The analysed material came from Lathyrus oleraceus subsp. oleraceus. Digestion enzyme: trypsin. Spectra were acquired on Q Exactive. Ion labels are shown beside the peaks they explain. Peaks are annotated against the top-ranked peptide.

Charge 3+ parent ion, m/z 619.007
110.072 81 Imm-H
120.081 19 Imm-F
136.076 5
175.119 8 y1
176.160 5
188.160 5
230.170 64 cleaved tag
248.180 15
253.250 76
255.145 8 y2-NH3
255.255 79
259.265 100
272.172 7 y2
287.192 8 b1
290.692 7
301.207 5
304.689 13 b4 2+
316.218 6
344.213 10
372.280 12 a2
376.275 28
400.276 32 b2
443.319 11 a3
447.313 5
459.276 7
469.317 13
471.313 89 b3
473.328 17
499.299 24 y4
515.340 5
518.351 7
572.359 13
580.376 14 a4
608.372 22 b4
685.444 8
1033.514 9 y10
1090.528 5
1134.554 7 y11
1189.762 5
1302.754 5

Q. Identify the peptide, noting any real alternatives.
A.
1. [TMT6plex]-GIAHITGGGFTDNIPR | secure

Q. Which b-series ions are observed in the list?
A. b1, b2, b3 and b4.

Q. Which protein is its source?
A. phosphoribosylformylglycinamidine cyclo-ligase (KIW84_071247, A0A9D4VI99, Pisum sativum), residues 295 to 310.